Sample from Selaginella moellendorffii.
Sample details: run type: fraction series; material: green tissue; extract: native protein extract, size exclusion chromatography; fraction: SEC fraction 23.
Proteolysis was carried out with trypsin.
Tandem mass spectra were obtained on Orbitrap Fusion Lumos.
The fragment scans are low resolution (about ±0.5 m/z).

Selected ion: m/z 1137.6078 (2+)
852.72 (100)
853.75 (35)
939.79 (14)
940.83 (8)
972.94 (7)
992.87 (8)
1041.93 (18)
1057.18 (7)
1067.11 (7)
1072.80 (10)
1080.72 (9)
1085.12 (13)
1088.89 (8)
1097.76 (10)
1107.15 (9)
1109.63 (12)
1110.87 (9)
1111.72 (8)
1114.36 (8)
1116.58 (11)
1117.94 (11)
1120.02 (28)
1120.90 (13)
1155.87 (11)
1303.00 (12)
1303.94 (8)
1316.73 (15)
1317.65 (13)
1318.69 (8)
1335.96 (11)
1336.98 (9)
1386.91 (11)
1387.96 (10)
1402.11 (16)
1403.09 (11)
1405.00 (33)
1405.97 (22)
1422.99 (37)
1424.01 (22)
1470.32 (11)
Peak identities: 852.72: y8, 853.75: y8 13C, 939.79: y9, 940.83: y9 13C, 972.94: b9, 1041.93: b19²⁺, 1155.87: y11, 1303.00: y12, 1303.94: y12 13C, 1335.96: b12, 1336.98: b12 13C, 1405.00: b13-H2O, 1405.97: b13-H2O 13C, 1422.99: b13, 1424.01: b13 13C
Likeliest peptide: VYGIIDLVVM[Oxidation]DTSPPRPIVSS (prob. 90%)
Modifications: oxidation on M10; Formula: C102H168N24O32S; Matched intensity: 55%; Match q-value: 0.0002